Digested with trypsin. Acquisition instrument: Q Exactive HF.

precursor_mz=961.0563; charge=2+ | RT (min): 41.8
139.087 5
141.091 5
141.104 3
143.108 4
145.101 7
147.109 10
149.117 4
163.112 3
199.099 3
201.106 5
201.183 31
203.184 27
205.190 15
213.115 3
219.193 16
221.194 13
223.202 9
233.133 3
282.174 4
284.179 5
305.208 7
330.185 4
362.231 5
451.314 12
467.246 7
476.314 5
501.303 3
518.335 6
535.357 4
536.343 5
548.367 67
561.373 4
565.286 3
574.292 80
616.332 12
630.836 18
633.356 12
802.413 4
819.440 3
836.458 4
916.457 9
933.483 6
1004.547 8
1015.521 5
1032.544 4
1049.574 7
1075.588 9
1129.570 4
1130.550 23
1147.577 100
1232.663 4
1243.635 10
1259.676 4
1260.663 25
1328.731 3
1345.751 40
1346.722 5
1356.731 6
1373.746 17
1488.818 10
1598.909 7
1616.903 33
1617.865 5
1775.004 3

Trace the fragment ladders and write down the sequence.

For precursor m/z 961.0563 and charge 2+: neutral mass 1920.098 Da.

b series, reading in from the N-terminus, initial value a proton (1.007):
b1 362.231: +361.224 = G with the terminal +304.21
b2 518.335: +156.104 = R
b3 633.356: +115.021 = D
b4 819.440: +186.084 = W
b5 933.483: +114.043 = N
b6 1032.544: +99.061 = V
b7 1147.577: +115.033 = D
b8 1260.663: +113.086 = L/I
b9 1373.746: +113.083 = L/I
Beyond the last b ion, up to the whole peptide (MH+, less water): 529.35 = a gap that may be K(+304.21) + P (this step gives no order)

Result: [iTRAQ8plex]-GRDWNVDLL[gap 529.35], incomplete where a mass is shown. L stands for leucine or isoleucine, which have the same mass.

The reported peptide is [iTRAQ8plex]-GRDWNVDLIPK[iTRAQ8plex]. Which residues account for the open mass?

The gap of 529.35 is PK[iTRAQ8plex], calculated 529.353.
Calculated mass 1920.104 Da; observed 1920.098 Da.

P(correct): 99%
Interpreted peaks: 362.231: b1; 451.314: y1; 467.246: b5++; 501.303: b2-NH3; 518.335: b2; 548.367: y2; 565.286: b7-H2O++; 574.292: b7++; 616.332: b3-NH3; 630.836: b8++; 633.356: b3; 802.413: b4-NH3; 819.440: b4; 916.457: b5-NH3; 933.483: b5; 1015.521: b6-NH3; 1032.544: b6; 1129.570: b7-H2O; 1130.550: b7-NH3; 1147.577: b7; 1232.663: a8; 1243.635: b8-NH3; 1260.663: b8; 1345.751: a9; 1356.731: b9-NH3; 1373.746: b9